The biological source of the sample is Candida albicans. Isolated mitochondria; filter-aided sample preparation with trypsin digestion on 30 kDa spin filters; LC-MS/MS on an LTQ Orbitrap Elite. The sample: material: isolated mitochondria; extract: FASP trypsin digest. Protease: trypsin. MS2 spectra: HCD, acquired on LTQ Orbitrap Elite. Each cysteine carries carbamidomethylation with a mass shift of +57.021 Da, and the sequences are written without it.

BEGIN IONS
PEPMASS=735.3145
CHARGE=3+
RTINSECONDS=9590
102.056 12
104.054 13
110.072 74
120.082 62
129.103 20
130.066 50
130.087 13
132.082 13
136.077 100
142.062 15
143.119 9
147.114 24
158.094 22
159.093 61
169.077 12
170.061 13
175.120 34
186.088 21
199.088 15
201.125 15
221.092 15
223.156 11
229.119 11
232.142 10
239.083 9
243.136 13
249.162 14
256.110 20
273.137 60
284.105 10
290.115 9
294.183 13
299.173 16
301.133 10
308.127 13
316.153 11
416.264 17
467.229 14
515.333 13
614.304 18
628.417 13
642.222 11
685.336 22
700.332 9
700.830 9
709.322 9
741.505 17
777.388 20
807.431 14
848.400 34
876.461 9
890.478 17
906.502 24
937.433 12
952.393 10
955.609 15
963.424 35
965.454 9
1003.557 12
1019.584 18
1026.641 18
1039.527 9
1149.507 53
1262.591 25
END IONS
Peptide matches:
1) NWEDMEHLWDYAFYER, near certain, 99%
PTMs: none | Elemental formula: C102H130N24O30S | Theoretical neutral mass: 2202.9105 Da | Share of listed intensity explained: 51% | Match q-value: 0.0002 | Species: Candida albicans | Order taken from the database: N1-W2, E3-E6, Y14-E15
Fragment matches: immonium E 102.056; immonium M 104.054; immonium H 110.072; immonium F 120.082; immonium Y 136.077; y1-NH3 158.094; immonium W 159.093; y1 175.120; a2 273.137; b2-NH3 284.105; b2 301.133; y3 467.229; y4 614.304; y5 685.336; y10(2+) 700.332; y10(2+) iso1 700.830; y6 848.400; y7 963.424; y8 1149.507; y9 1262.591